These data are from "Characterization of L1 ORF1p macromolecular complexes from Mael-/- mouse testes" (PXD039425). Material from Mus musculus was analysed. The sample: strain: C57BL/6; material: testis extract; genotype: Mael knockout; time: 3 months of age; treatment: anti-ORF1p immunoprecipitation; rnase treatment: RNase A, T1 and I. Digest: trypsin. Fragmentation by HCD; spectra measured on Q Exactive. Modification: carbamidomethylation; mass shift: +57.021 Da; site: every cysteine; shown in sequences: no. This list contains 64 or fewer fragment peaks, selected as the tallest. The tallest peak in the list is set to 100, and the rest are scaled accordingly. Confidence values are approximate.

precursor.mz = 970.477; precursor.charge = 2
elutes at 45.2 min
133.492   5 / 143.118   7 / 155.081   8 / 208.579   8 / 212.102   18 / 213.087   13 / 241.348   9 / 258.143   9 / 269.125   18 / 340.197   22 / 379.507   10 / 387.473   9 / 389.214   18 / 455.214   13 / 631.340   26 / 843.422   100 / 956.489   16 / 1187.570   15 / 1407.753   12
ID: GPNVSGLQCAIPDLENQK
Chance of being right: 0.90
Observed mass: 1938.939 Da
Peak labels: y7 843.422 | y5 631.340 | b3 269.125 | y3 389.214 | internal PN 212.102 | y10 1187.570 | internal PD 213.087 | internal PDLE 455.214 | y2-NH3 258.143 | b2 155.081